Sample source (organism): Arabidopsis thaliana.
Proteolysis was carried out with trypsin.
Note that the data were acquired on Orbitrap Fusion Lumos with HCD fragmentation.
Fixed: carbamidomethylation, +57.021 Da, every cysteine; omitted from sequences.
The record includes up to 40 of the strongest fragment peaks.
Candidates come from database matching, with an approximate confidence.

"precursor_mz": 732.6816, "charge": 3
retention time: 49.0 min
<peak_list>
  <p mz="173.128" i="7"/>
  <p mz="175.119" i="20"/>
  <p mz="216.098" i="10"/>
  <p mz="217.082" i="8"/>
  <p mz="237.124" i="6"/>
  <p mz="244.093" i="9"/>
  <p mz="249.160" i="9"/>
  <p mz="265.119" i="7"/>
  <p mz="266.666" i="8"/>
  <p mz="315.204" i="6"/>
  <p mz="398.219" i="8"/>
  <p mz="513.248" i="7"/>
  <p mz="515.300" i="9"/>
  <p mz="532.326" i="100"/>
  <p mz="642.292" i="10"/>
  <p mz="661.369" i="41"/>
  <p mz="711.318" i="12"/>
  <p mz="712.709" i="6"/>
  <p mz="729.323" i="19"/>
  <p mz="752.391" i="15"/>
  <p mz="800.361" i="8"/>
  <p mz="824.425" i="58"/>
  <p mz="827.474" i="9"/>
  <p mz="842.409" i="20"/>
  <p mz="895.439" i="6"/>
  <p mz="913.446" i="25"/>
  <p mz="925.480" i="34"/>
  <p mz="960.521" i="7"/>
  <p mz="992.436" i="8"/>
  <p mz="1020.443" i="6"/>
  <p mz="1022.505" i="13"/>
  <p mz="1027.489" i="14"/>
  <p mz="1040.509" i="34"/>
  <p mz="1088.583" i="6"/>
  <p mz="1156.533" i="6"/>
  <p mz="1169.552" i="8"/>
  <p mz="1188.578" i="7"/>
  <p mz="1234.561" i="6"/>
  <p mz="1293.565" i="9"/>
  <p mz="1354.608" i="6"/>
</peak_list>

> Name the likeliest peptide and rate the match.
LFHDESLANEDTYEPFLR 99%

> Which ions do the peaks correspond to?
y1+ 175.119
int(NE-CO) 216.098
int(ES) 217.082
int(TY-CO) 237.124
int(NE) 244.093
int(TY) 265.119
y4++ 266.666
b3+ 398.219
b4+ 513.248
y4-NH3+ 515.300
y4+ 532.326
b5+ 642.292
y5+ 661.369
b6-H2O+ 711.318
b6+ 729.323
y6+ 824.425
b7+ 842.409
b8-H2O+ 895.439
b8+ 913.446
y7+ 925.480
y8-H2O+ 1022.505
b9+ 1027.489
y8+ 1040.509
b10+ 1156.533
y9+ 1169.552

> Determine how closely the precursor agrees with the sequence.
theoretical_mz=732.6796; error=+2.7 ppm.